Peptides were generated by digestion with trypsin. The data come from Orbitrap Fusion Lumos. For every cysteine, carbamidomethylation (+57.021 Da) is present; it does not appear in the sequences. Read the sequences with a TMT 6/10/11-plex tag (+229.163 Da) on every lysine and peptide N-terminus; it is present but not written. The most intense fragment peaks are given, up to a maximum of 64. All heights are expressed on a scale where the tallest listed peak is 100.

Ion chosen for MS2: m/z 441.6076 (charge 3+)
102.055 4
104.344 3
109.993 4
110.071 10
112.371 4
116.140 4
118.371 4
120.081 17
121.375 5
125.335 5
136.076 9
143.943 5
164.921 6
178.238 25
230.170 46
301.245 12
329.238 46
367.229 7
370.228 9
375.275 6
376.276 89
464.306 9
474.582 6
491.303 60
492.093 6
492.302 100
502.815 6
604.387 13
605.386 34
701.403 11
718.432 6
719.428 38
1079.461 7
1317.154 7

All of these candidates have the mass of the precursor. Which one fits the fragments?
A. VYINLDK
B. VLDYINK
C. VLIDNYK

Candidate A.

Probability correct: 99%
Peaks accounted for: 136.08 is imm(Y), 230.17 is intact tag, 301.25 is a1, 329.24 is b1, 376.28 is y1, 464.31 is a2, 491.30 is y2, 492.30 is b2, 604.39 is y3, 605.39 is b3, 701.40 is y4-17, 718.43 is y4, 719.43 is b4